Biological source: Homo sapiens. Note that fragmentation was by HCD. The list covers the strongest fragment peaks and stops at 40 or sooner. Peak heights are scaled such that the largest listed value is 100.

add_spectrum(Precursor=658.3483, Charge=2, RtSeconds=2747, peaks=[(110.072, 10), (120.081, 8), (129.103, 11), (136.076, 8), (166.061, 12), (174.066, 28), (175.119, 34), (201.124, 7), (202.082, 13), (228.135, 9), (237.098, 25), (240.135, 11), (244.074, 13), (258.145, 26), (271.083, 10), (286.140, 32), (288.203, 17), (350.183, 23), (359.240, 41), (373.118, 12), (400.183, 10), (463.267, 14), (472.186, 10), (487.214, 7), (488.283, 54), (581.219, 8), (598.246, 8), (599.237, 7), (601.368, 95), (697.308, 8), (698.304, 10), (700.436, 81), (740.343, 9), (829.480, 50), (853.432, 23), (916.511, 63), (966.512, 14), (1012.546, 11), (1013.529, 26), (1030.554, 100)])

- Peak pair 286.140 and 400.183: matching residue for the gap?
  The residue matching the gap of 114.043 is asparagine (N), residue mass 114.043.

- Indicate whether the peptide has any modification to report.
  No modifications to list.

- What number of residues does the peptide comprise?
  12 amino acid residues.

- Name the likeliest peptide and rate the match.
  1. DGINSEVLEAIR (very strong, 99%)

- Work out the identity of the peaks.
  [(175.119, "y1"), (288.203, "y2"), (359.240, "y3"), (488.283, "y4"), (601.368, "y5"), (700.436, "y6"), (829.480, "y7"), (916.511, "y8"), (1030.554, "y9"), (286.140, "b3"), (400.183, "b4"), (487.214, "b5"), (1012.546, "y9-H2O"), (1013.529, "y9-NH3"), (598.246, "b6-H2O"), (599.237, "b6-NH3"), (698.304, "b7-NH3"), (258.145, "a3"), (202.082, "internal NS"), (228.135, "internal IN")]

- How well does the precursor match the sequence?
  Compared with the calculated m/z (658.3462), the error amounts to +3.1 ppm.

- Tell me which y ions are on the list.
  y1, y2, y3, y4, y5, y6, y7, y8 and y9.

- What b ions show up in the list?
  b3, b4 and b5.

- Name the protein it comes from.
  Mitotic interactor and substrate of PLK1 (MISP, Q8IVT2), residues 645 to 656.